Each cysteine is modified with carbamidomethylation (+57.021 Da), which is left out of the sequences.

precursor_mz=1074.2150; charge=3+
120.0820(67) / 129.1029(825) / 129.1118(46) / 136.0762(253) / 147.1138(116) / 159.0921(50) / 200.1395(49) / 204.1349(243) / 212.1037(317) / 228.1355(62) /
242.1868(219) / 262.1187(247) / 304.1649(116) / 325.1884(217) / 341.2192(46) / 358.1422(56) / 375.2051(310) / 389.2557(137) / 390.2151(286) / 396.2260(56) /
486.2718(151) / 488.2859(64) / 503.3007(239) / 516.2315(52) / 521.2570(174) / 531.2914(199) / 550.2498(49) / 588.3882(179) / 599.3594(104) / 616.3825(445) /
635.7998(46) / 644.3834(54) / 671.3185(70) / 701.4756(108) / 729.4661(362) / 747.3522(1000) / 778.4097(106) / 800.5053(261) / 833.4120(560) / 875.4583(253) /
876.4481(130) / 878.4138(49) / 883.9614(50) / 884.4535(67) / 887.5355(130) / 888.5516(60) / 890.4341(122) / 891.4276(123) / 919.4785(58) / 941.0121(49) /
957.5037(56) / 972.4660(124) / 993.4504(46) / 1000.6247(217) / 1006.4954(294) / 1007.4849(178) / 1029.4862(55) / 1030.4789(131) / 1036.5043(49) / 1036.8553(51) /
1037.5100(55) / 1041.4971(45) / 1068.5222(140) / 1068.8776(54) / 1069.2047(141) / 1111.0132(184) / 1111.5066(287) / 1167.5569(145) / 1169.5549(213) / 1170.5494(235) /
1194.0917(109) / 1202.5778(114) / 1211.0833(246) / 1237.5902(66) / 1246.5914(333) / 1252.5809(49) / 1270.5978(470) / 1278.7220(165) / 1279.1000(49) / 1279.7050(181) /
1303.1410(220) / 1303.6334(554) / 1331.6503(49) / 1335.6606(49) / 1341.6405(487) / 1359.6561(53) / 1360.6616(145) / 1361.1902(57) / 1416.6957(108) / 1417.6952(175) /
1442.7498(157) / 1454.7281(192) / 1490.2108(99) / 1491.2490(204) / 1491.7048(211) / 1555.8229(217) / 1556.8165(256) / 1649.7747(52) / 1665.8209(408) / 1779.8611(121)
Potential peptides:
  IKFNIIASLYDYNPNLATYMKPEMWGK	99%
Modifications: none | Monoisotopic mass: 3219.6137 Da | Error: +2.9 ppm | Backbone bonds with an ion: 23 of 26 | Observed mass: 3219.623 Da
Fragment ions: 120.08: imm F, 129.10: y1-H2O, 136.08: imm Y, 147.11: y1, 159.09: imm W, 200.14: internal-NI-CO, 204.13: y2, 212.10: internal-NP, 228.14: internal-NI, 242.19: b2, 262.12: internal-FN, 325.19: internal-PNL, 341.22: internal-NII, 358.14: internal-PEM, 375.21: internal-FNI, 389.26: b3, 390.22: y3, 396.23: internal-PNLA, 486.27: b4-NH3, 488.29: internal-FNII, 503.30: b4, 521.26: y4, 588.39: a5, 599.36: b5-NH3, 616.38: b5, 635.80: y10²⁺, 671.32: y11²⁺, 701.48: a6, 729.47: b6, 747.35: y6, 778.41: b13²⁺, 800.51: b7, 833.41: y14²⁺, 875.46: y7, 883.96: b15²⁺, 887.54: b8, 890.43: y15²⁺, 1000.62: b9, 1006.50: y8, 1029.49: y17²⁺, 1111.01: y18²⁺, 1111.51: y18²⁺ iso1, 1167.56: y19²⁺, 1169.55: y9, 1170.55: y9 iso1, 1211.08: y20²⁺, 1237.59: y21-H2O²⁺, 1246.59: y21²⁺, 1252.58: y10-H2O, 1270.60: y10, 1278.72: b11, 1303.14: y22²⁺, 1303.63: y22²⁺ iso1, 1341.64: y11, 1416.70: y24²⁺, 1454.73: y12, 1555.82: b13, 1556.82: b13 iso1, 1665.82: y14, 1779.86: y15

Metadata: The specimen is from Homo sapiens. Digested with trypsin. Fragmentation used: HCD.